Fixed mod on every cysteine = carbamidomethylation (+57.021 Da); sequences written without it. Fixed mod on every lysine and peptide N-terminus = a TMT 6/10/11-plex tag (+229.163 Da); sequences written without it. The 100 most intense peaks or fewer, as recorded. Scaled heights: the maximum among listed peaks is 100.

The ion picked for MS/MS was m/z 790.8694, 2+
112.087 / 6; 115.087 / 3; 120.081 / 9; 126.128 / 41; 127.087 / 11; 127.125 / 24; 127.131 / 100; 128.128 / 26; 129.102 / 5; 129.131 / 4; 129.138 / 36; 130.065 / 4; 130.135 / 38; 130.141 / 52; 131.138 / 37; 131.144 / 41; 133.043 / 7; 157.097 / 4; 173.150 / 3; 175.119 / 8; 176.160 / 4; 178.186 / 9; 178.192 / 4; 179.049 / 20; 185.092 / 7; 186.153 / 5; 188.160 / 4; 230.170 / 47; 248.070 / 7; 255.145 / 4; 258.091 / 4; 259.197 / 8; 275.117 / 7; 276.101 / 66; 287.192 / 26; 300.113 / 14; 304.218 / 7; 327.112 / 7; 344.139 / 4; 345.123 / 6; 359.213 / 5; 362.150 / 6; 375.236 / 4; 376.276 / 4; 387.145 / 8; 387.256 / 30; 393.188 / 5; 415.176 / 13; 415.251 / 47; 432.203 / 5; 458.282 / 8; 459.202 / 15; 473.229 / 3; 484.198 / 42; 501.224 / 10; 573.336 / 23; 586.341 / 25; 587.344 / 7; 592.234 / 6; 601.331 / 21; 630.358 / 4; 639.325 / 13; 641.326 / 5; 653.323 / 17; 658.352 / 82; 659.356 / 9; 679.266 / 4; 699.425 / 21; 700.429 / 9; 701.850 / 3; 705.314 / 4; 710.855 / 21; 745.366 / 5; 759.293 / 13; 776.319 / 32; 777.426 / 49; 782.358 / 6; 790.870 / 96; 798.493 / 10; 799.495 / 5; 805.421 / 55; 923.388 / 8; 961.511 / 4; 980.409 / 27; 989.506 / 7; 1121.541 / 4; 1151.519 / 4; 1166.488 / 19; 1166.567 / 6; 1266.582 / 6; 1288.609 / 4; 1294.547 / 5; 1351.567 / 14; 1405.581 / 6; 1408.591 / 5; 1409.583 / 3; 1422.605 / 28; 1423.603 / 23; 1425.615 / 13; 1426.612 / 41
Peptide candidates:
* GQWGFPSCRPC (almost certain, 99%)
Modified residues: only the fixed ones
Calculated mass: 1579.7227 Da
Explained intensity: 72%
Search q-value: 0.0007
Organism: Homo sapiens
Precursor neutral mass: 1579.724 Da
Peptide ends: one end was not made by the enzyme
Explained peaks: [(179.049, "y1 +C"), (276.101, "y2 +P"), (432.203, "y3 +R"), (592.234, "y4 +C"), (679.266, "y5 +S"), (776.319, "y6 +P"), (923.388, "y7 +F"), (980.409, "y8 +G"), (1166.488, "y9 +W"), (1294.547, "y10 +Q"), (287.192, "b1 +G"), (415.251, "b2 +Q"), (601.331, "b3 +W"), (658.352, "b4 +G"), (805.421, "b5 +F"), (989.506, "b7 +PS"), (653.323, "b9^2+ +CR"), (701.850, "b10^2+ +P"), (258.091, "y2-H2O"), (415.176, "y3-NH3"), (759.293, "y6-NH3"), (641.326, "b4-NH3"), (1288.609, "b9-NH3"), (259.197, "a1"), (387.256, "a2"), (573.336, "a3"), (630.358, "a4"), (777.426, "a5"), (961.511, "a7"), (782.358, "precursor-NH3^2+"), (790.870, "precursor^2+"), (157.097, "internal PS-CO"), (185.092, "internal PS"), (248.070, "internal SC"), (327.112, "internal PSC-H2O"), (345.123, "internal PSC"), (501.224, "internal PSCR"), (112.087, "imm R-NH3"), (120.081, "imm F"), (133.043, "imm C(cam)"), (230.170, "intact tag"), (126.128, "tag reporter"), (127.125, "tag reporter"), (127.131, "tag reporter"), (128.128, "tag reporter"), (129.131, "tag reporter"), (129.138, "tag reporter"), (130.135, "tag reporter"), (130.141, "tag reporter"), (131.138, "tag reporter"), (131.144, "tag reporter"), (659.356, "b4 13C")]

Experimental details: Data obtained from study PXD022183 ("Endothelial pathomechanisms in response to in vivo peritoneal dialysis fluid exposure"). Source organism: Homo sapiens. Enzyme: trypsin. Acquisition: HCD on Q Exactive.